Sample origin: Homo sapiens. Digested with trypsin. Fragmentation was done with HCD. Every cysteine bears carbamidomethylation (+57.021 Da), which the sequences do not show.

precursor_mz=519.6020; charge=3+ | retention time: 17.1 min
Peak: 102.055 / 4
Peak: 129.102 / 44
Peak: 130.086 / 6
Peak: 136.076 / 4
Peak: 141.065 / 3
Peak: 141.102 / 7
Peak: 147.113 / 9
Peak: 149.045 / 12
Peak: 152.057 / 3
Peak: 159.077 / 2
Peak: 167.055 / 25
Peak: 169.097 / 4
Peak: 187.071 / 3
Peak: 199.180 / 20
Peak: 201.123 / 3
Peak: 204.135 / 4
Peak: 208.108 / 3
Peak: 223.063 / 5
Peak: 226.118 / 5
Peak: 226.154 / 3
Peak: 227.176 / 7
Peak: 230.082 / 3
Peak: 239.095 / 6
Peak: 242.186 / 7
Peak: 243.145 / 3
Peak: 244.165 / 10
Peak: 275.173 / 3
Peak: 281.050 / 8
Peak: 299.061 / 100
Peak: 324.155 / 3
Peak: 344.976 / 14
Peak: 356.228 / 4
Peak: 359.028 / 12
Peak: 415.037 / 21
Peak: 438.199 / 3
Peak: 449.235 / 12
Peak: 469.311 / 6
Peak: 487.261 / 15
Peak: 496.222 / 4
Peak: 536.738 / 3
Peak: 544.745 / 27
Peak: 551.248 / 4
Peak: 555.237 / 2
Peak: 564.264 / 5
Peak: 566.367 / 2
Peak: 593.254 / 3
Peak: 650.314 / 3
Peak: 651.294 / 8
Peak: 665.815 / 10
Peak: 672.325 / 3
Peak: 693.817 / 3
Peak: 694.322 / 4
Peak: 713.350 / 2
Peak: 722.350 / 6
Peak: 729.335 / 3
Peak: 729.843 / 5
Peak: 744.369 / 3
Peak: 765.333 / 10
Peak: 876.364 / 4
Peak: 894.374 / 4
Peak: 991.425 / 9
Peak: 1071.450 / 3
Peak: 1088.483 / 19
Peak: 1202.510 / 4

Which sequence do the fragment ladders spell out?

At charge 3+, a precursor m/z of 519.6020 gives a neutral mass of 1555.784 Da.

The y-ion series, read from the C-terminus, with a start of 19.018 (water plus a proton):
y1 147.113: +128.095 = K
y2 204.135: +57.022 = G
y? 449.235: +245.100 = possibly M + N (order not shown)
y? 564.264: +115.029 = D
y? 651.294: +87.030 = S
y? 765.333: +114.039 = N
y? 894.374: +129.041 = E
y? 991.425: +97.051 = P
y? 1088.483: +97.058 = P
y? 1202.510: +114.027 = N
Beyond the last y ion, up to the whole peptide (MH+): 354.28 = a stretch of undetermined residues

Series: b; read from: N-terminus; start: a proton (1.007):
b2 227.176: +226.169 = possibly L/I + L/I
b4 469.311: +242.135 = possibly E + L/I, or K + N (order not shown)
b5 566.367: +97.056 = P

b 227.176 plus y 1202.510 differs from the neutral mass plus two protons by 128.11 = K

So far the sequence reads <gap 226.169>KNPPENSD<gap 245.100>GK, with masses in place of the unread parts.

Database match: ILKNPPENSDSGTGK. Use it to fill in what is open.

The gap of 226.169 is IL, calculated 226.168.
The gap of 245.100 is SGT, calculated 245.101.
The whole peptide comes to 1555.784 Da, against 1555.784 measured.

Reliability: 99%
Marked peaks:
- y1, 147.113
- y2, 204.135
- y5, 449.235
- y6, 564.264
- y7, 651.294
- y8, 765.333
- y9, 894.374
- y10, 991.425
- y10^2, 496.222
- y11, 1088.483
- y11^2, 544.745
- y12, 1202.510
- y13^2, 665.815
- y14^2, 722.350
- b2, 227.176
- b4, 469.311
- b5, 566.367
- y1-H2O, 129.102
- y1-NH3, 130.086
- y9-H2O, 876.364
- y11-NH3, 1071.450
- y12-NH3^2, 593.254
- y14-H2O^2, 713.350
- b4-H2O^2, 226.154
- b5-NH3^2, 275.173
- a2, 199.180
- PPE internal, 324.155
- LKN internal, 356.228
- NPPE internal, 438.199
- E immonium, 102.055